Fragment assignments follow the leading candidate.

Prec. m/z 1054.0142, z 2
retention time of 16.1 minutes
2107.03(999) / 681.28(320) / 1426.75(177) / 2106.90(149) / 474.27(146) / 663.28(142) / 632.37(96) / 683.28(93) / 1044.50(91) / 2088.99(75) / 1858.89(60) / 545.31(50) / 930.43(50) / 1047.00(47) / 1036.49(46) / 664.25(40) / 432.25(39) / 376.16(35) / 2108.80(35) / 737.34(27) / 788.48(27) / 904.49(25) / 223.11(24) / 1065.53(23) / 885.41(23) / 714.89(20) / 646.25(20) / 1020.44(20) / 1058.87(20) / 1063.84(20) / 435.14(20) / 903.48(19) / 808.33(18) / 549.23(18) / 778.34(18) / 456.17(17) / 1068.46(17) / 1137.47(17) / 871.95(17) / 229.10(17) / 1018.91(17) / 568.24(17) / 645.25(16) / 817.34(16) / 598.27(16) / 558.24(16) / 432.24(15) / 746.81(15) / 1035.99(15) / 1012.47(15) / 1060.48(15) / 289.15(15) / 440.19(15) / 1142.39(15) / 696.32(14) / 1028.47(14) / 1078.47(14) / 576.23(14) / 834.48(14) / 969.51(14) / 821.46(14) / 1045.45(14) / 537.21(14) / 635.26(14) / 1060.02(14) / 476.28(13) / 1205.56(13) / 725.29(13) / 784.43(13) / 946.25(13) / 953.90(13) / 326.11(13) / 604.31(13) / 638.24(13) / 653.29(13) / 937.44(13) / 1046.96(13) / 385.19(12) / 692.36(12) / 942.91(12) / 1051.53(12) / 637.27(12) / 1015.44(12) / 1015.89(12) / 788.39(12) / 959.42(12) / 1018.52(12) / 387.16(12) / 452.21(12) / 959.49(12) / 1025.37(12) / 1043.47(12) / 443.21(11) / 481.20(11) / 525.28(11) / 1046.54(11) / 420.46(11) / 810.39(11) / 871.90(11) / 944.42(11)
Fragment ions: 432.25 y4, 632.37 y6 +TV, 788.48 y8 +GV, 903.48 y9 +D, 1426.75 y14, 1018.52 y20(2+), 681.28 b7, 778.34 b8 +P, 549.23 b6-18, 663.28 b7-18, 664.25 b7-17, 959.42 b10-17, 653.29 a7, 2107.03 p
Peptide candidates:
- AASYSSNPPTEVDGVTVSGIR: moderate, 70%
- anything else: very low, 30%
Measured neutral mass: 2106.014 Da

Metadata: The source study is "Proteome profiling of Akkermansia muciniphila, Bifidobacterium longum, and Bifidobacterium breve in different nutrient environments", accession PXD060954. Origin (species): Akkermansia muciniphila ATCC BAA-835. Sample conditions: strain: ATCC BAA-835; treatment: monoculture; medium: BHI base medium; material: cell pellet; time: 24 h. The digest was prepared with trypsin. Tandem mass spectra were obtained on timsTOF Pro.